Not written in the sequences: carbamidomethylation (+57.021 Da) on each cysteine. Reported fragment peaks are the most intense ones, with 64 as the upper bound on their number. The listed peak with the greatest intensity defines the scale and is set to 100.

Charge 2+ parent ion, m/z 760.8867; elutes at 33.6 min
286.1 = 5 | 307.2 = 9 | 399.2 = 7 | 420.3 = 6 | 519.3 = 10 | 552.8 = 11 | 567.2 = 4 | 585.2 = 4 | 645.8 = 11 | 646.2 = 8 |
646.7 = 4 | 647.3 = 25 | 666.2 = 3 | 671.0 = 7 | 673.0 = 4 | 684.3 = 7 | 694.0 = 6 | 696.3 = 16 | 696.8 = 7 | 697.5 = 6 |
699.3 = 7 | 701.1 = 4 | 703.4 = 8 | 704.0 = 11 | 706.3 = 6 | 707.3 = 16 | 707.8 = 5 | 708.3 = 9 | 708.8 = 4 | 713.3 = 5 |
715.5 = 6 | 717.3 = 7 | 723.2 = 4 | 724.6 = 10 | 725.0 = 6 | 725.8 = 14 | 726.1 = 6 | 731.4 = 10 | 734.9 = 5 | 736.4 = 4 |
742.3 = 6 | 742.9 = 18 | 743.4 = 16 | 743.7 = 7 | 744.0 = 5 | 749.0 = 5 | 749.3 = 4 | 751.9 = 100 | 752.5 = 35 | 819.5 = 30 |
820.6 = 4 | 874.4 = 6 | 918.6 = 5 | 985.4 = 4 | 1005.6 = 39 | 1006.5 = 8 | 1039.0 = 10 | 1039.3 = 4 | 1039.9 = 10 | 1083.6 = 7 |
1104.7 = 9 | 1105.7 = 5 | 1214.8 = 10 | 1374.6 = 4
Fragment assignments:
307.2 y2
420.3 y3
519.3 y4
647.3 y5
819.5 y7
918.6 y8
1005.6 y9
1104.7 y10
552.8 y10²⁺
645.8 y12²⁺
696.3 y13²⁺
874.4 b9
1214.8 b12
1374.6 b13
399.2 b4-H2O
684.3 b7-H2O
1083.6 b11-H2O
731.4 a8
751.9 parent-H2O²⁺
820.6 y7+i
1006.5 y9+i
1105.7 y10+i
Putative peptide: ETGEVSVGDKVICK
Match probability: 0.99
Mods: only the fixed ones | Explained intensity: 51% | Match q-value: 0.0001 | Residues the ladder does not order: G3-E4, G8-D9

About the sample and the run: The biological material was derived from Arabidopsis thaliana. The study searches for proteins interacting with ARGONAUTE 1 (AGO1) in Arabidopsis seedlings grown under copper deficiency or copper sufficiency. Twin-Strep-tagged AGO1 complexes from independent transgenic lines were affinity purified and identified by tandem MS, with a TST-GFP line as a control for nonspecific binding. Sample details: strain: Col-0; material: seedlings; time: 12 days growth; extract: Strep-Tactin affinity purification of TST-AGO1 complexes. For digestion, trypsin was used. Fragment spectra were generated by CID and measured on Orbitrap Fusion. Fragment tolerance: 0.5 m/z.